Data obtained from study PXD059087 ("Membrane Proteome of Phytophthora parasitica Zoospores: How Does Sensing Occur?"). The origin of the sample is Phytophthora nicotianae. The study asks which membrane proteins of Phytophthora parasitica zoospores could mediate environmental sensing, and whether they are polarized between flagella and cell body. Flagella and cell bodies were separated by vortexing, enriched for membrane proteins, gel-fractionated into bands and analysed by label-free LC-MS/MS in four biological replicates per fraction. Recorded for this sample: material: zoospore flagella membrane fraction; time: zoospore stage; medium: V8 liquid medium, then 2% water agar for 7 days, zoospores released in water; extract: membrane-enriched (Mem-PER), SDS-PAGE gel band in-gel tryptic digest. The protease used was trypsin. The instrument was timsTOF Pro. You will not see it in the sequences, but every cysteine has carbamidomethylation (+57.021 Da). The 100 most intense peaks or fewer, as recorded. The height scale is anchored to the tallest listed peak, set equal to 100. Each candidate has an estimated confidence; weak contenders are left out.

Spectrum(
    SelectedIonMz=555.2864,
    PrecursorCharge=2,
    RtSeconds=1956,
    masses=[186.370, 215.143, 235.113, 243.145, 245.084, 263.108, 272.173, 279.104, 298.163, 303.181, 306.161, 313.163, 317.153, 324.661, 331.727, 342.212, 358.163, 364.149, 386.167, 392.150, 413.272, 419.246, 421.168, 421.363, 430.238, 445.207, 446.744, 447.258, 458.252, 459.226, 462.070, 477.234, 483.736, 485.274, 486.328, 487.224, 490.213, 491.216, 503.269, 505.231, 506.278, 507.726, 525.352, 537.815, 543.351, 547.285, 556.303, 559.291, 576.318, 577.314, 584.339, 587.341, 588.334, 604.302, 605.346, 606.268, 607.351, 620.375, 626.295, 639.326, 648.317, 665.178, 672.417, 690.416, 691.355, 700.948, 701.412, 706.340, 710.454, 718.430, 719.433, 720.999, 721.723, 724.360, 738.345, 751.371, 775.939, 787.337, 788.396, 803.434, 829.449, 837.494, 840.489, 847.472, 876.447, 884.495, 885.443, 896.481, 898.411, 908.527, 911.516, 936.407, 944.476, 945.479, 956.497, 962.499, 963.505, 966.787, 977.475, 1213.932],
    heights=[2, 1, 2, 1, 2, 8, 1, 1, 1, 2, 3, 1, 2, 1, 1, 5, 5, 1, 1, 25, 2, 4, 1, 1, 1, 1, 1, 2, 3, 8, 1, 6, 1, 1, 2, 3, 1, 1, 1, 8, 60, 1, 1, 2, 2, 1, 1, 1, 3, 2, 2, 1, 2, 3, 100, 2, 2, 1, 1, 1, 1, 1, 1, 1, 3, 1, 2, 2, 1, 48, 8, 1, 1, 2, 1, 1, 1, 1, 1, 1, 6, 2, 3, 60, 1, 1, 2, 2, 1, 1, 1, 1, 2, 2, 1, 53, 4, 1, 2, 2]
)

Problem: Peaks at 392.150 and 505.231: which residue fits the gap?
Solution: The observed gap, 113.081, agrees with the residue mass of leucine or isoleucine (L/I), 113.084.

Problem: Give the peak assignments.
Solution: y2 +MR 306.16, y3 +L 419.25, y4 +S 506.28, y5 +V 605.35, y5++ 303.18, y6 +L 718.43, y7 +E 847.47, y8 +D 962.50, b2 +FD 263.11, b3 +E 392.15, b4 +L 505.23, b5 +V 604.30, y5-H2O 587.34, y6-NH3 701.41, b4-H2O 487.22, a2 235.11, a3 364.15, a4 477.23, int DEL 358.16, y6 iso1 719.43, y8 iso1 963.51

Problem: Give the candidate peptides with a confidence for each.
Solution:
1. FDELVSLMR 99%